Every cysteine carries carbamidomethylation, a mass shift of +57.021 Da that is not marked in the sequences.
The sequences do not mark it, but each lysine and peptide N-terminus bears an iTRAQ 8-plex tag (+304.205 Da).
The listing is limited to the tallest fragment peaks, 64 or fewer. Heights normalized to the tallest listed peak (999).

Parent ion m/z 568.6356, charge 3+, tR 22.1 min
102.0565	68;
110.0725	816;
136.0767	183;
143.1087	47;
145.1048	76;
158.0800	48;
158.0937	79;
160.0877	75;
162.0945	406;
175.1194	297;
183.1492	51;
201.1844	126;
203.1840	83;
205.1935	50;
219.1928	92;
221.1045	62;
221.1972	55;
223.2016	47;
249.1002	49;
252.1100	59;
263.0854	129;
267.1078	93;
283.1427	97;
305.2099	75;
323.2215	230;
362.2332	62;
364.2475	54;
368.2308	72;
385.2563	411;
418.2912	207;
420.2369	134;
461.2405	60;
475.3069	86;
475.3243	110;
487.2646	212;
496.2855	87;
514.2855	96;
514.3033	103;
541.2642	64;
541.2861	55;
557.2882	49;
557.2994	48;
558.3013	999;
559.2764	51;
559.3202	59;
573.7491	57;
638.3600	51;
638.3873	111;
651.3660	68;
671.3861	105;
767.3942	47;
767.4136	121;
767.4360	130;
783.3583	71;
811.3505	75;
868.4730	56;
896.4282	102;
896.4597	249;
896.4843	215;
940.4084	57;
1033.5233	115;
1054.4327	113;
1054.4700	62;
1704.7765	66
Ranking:
1. LGYEEHIPGQTR, 99%
Modified residues: only the fixed ones
Elemental formula: C68[13C]7H118N21[15N]O23
Precursor error: -5.6 ppm
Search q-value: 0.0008
Protein: Clustered mitochondria protein homolog (CLUH, A0ABI8AGX8)
Species: Felis catus
Observed mass: 1702.885 Da
Residues whose order the peaks leave open: G9-T11
Peaks accounted for:
| m/z | ion |
|---|---|
| 102.0565 | Imm-E |
| 110.0725 | Imm-H |
| 136.0767 | Imm-Y |
| 158.0937 | y1-NH3 |
| 175.1194 | y1 |
| 249.1002 | internal EH-H2O |
| 267.1078 | internal EH |
| 283.1427 | internal PGQ |
| 305.2099 | tag ion |
| 418.2912 | b1 |
| 461.2405 | y4 |
| 475.3243 | b2 |
| 541.2642 | y5-NH3 |
| 558.3013 | y5 |
| 638.3873 | b3 |
| 671.3861 | y6 |
| 767.4136 | b4 |
| 868.4730 | a5 |
| 896.4597 | b5 |
| 1033.5233 | b6 |

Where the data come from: Organism: Felis catus. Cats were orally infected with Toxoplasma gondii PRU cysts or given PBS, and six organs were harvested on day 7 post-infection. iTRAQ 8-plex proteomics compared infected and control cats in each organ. Recorded for this sample: time: 7 days post-infection. The protease used was trypsin. Source instrument: TripleTOF 5600.